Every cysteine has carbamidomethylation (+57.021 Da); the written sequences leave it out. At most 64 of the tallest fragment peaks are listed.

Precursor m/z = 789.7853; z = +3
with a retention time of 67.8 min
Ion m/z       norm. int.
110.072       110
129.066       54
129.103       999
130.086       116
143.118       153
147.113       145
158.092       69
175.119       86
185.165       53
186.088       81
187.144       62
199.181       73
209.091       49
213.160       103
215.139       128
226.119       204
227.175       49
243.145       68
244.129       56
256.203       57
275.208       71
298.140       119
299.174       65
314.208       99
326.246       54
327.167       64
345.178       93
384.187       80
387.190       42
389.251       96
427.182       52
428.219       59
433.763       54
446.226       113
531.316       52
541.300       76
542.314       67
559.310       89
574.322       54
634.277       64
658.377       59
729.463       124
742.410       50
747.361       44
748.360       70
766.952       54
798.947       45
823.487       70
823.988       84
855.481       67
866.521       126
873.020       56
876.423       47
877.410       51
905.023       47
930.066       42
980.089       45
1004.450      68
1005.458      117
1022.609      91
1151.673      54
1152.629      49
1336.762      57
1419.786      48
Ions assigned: 147.113 -> y1 | 275.208 -> y2 | 389.251 -> y3 | 729.463 -> y7 | 866.521 -> y8 | 433.763 -> y8(2+) | 1022.609 -> y10 | 1336.762 -> y13 | 742.410 -> y14(2+) | 798.947 -> y15(2+) | 855.481 -> y16(2+) | 905.023 -> y17(2+) | 345.178 -> b3 | 446.226 -> b4 | 559.310 -> b5 | 658.377 -> b6 | 129.103 -> y1-18 | 130.086 -> y1-17 | 766.952 -> y15-64(2+) | 823.487 -> y16-64(2+) | 873.020 -> y17-64(2+) | 327.167 -> b3-18 | 428.219 -> b4-18 | 541.300 -> b5-18 | 531.316 -> a5 | 314.208 -> internal-TLV | 326.246 -> internal-LVL | 110.072 -> immonium H | 823.988 -> y16-64(2+)+i
Candidate: TDKTLVLLM[Oxidation]GKEGVHGGLINKK
ID confidence: high, 99%
Mods: oxidation on M9 | Formula: C104H183N29O31S | Calculated mass: 2366.3356 Da | Error: -0.6 ppm | Share of listed intensity explained: 56% | Observed mass: 2366.334 Da | Residues whose order the peaks leave open: T1-K3, G10-E12, G13-V14, G16-I19

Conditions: The sample derives from Homo sapiens. The study maps proteome changes in primary human peripheral blood mononuclear cells upon inflammatory stimulation and subsequent dexamethasone treatment. This dataset holds the cytoplasmic protein fraction of untreated control cells from three donors, each analysed as four subsamples with two runs each. Sample conditions: material: peripheral blood mononuclear cells; treatment: untreated control; extract: cytoplasmic proteins; method: LC-MS/MS, Q Exactive. Proteolysis: trypsin. The fragmentation method was HCD.